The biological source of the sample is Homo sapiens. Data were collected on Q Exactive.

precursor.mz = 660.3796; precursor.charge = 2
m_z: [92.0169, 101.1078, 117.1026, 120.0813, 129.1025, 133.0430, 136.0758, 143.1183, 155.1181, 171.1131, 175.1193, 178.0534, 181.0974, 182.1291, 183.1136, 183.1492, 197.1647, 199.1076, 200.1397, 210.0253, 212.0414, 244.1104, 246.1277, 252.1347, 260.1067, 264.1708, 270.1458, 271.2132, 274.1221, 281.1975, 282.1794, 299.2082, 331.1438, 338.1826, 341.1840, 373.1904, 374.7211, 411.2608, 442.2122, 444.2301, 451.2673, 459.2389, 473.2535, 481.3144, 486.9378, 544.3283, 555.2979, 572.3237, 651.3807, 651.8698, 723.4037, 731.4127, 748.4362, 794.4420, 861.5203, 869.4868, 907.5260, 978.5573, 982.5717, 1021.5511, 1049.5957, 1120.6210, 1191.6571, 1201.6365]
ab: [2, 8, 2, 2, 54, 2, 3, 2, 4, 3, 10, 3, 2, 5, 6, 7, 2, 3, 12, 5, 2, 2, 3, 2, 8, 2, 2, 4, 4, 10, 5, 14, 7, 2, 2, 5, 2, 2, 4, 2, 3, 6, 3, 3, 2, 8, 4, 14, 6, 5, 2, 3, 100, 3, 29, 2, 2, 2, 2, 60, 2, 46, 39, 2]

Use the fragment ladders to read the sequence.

Converting the precursor at m/z 660.3796 (2+) to neutral mass gives 1318.745 Da.

y series from the C-terminal end, starting value H2O + H+ (19.018):
y1 175.1193: +156.1015 = R
y2 338.1826: +163.0633 = Y
y3 451.2673: +113.0847 = L/I
y5 651.3807: +200.1134 = perhaps L/I + S, or T + V (order unknown)
y6 748.4362: +97.0555 = P
y7 861.5203: +113.0841 = L/I
y8 1021.5511: +160.0308 = C(+57.02)
y9 1120.6210: +99.0699 = V
y10 1191.6571: +71.0361 = A
Delta mass, final y ion to intact peptide (MH+): 128.09 = K

b series (read from the N-terminus; start 1.007, a proton):
b2 200.1397: +199.1324 = perhaps A + K (order unknown)
b3 299.2082: +99.0685 = V
b4 459.2389: +160.0307 = C(+57.02)
b5 572.3237: +113.0848 = L/I
b(n) 869.4868: +297.1631 = a gap that this step does not resolve
b(n) 982.5717: +113.0849 = L/I
Last b ion to whole peptide (MH+, less water): 319.17 = perhaps R + Y (order unknown)

So far the sequence reads KAVC(+57.02)LP<200.1134>LYR, with masses in place of the unread parts. L stands for leucine or isoleucine, which have the same mass.

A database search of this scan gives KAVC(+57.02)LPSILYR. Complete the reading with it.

SI weighs 200.116, for the gap of 200.1134.
Peptide mass: 1318.743 Da (calculated).

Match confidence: very high
Annotation: 101.1078: a1; 133.0430: imm C(cam); 136.0758: imm Y; 143.1183: int(AV-CO); 171.1131: int(AV); 175.1193: y1; 182.1291: b2-H2O; 183.1136: b2-NH3; 200.1397: b2; 246.1277: int(C(+57.02)L-CO); 260.1067: int(VC(+57.02)); 271.2132: a3; 274.1221: int(C(+57.02)L); 281.1975: b3-H2O; 282.1794: b3-NH3; 299.2082: b3; 331.1438: int(AVC(+57.02)); 338.1826: y2; 373.1904: int(VC(+57.02)L); 374.7211: y6++; 411.2608: int(LPSI); 442.2122: b4-NH3; 444.2301: int(AVC(+57.02)L); 451.2673: y3; 459.2389: b4; 544.3283: a5; 555.2979: b5-NH3; 572.3237: b5; 651.3807: y5; 651.8698: parent-NH3++; 731.4127: y6-NH3; 748.4362: y6; 861.5203: y7; 869.4868: b8; 982.5717: b9; 1021.5511: y8; 1120.6210: y9; 1191.6571: y10